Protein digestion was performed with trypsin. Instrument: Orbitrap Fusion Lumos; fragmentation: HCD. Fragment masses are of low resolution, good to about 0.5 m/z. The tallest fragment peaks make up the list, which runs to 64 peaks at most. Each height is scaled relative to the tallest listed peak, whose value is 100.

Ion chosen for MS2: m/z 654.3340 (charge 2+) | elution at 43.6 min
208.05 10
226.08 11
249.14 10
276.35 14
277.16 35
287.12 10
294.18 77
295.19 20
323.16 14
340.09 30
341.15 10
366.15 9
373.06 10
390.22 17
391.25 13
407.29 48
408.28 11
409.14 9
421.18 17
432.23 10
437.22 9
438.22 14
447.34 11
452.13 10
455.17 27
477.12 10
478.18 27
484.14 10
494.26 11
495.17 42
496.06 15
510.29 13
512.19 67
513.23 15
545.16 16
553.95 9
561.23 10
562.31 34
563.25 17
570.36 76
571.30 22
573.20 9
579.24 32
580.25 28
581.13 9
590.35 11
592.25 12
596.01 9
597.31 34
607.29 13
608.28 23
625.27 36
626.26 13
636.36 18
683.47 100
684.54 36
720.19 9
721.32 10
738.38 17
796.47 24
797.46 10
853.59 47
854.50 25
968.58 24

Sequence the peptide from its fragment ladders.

The neutral mass of the precursor (m/z 654.3340, 2+) is 1306.653 Da.

y series, reading in from the C-terminus, initial value water plus a proton (19.018):
y2 294.18: +275.16 = possibly F + K/Q, or K/Q + M(+15.99)
y3 407.29: +113.11 = L/I
y4 570.36: +163.07 = Y
y5 683.47: +113.11 = L/I
y6 796.47: +113.00 = L/I
y7 853.59: +57.12 = G
y8 968.58: +114.99 = D
From: last y ion; to: whole peptide (MH+); difference: 339.08 = a gap of unknown composition

b ladder as read from the N-terminus, with a proton (1.007) as the base:
b2 226.08: +225.07 = possibly K/Q + P
b3 340.09: +114.01 = N
b4 455.17: +115.08 = D
b5 512.19: +57.02 = G
b6 625.27: +113.08 = L/I
b7 738.38: +113.11 = L/I

What the steps support is <gap 225.07>NDGLLYL<gap 275.16>; they leave the rest open. Leu and Ile weigh the same, so both are written L.

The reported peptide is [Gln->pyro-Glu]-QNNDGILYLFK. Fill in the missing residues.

- [Gln->pyro-Glu]-QN: calculated 225.075, observed 225.07
- FK: calculated 275.163, observed 275.16
Its calculated mass is 1306.656 Da, and the precursor gives 1306.653.

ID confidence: high, 99%
Annotation: 208.05 -> b2-H2O; 226.08 -> b2; 294.18 -> y2; 323.16 -> b3-NH3; 340.09 -> b3; 390.22 -> y3-NH3; 407.29 -> y3; 408.28 -> y3 13C; 437.22 -> b4-H2O; 438.22 -> b4-NH3; 455.17 -> b4; 494.26 -> b5-H2O; 495.17 -> b5-NH3; 496.06 -> b5-NH3 13C; 512.19 -> b5; 513.23 -> b5 13C; 570.36 -> y4; 571.30 -> y4 13C; 607.29 -> b6-H2O; 608.28 -> b6-NH3; 625.27 -> b6; 626.26 -> b6 13C; 683.47 -> y5; 684.54 -> y5 13C; 721.32 -> b7-NH3; 738.38 -> b7; 796.47 -> y6; 797.46 -> y6 13C; 853.59 -> y7; 854.50 -> y7 13C; 968.58 -> y8